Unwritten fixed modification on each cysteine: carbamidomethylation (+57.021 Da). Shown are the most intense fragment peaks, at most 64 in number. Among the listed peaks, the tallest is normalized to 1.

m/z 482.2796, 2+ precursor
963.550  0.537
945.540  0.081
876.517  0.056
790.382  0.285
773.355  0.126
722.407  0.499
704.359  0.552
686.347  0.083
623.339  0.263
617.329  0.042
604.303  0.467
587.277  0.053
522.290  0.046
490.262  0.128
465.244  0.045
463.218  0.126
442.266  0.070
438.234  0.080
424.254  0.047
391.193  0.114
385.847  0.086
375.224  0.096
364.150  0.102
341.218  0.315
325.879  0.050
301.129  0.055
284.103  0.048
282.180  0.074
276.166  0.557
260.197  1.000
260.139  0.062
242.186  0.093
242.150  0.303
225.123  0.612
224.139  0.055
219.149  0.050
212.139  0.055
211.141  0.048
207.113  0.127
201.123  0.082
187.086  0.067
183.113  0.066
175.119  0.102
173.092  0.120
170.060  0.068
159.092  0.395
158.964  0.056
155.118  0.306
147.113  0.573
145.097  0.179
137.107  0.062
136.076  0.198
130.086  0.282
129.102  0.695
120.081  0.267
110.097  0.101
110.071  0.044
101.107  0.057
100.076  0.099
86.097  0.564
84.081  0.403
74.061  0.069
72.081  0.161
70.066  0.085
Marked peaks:
y1 +K 147.113
y2 +L 260.197
y3 +D 375.224
y4 +F 522.290
y5 +T 623.339
y6 +V 722.407
b2 +[Delta:H(2)C(2)]-SK 242.150
b3 +V 341.218
b4 +T 442.266
b6 +FD 704.359
y1-18 129.102
y1-17 130.086
y2-18 242.186
b2-18 224.139
b2-17 225.123
b4-18 424.254
b6-18 686.347
parent 963.550
internal-VT-18 183.113
internal-VT 201.123
internal-TFD 364.150
internal-VTFD 463.218
imm(V) 72.081
imm(T) 74.061
imm(K-17) 84.081
imm(L/I) 86.097
imm(K) 101.107
imm(F) 120.081
Possible sequences:
1. [Delta:H(2)C(2)]-SKVTFDLK, probability 90%
Modifications: an acetaldehyde adduct on the N-terminus; Precursor error: +1.0 ppm; Cleavages seen: 6 of 7; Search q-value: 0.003; Protein match: Peptide/opine/nickel ABC uptake transporter, substrate-binding protein (NCAV_0776, A0A2K5AQR5); Protein positions: 473-480; Precursor neutral mass: 962.545 Da; Order not shown by the fragments: S1-K2

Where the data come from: Sample source (organism): Candidatus Nitrosocaldus cavascurensis. The study investigates the subunit composition of the archaeal ammonia monooxygenase (AMO) complex using blue-native PAGE complexome profiling of membrane protein complexes. This dataset covers the thermophilic ammonia-oxidizing archaeon Nitrosocaldus cavascurensis, grown as a bioreactor batch culture; selected gel bands from one membrane preparation were analysed by mass spectrometry. Membranes isolated by ultracentrifugation, solubilized with DDM, separated on 3-12% blue-native PAGE; bands excised, reduced, alkylated, trypsin digested, StageTip desalted; nanoLC (UltiMate 3000) Q Exactive HF-X, HCD, label-free. The sample: material: cell membrane fraction; medium: freshwater medium with 1 mM ammonium chloride and 1 mM pyruvate; setting: bioreactor batch culture at 68 °C, pH 7.0; extract: n-dodecyl-beta-D-maltoside solubilized membrane proteins, blue-native PAGE gel bands. Peptides were produced with trypsin as the protease. Peaks come from MaxQuant's processed lists, in which most multiply charged fragments are given as 1+.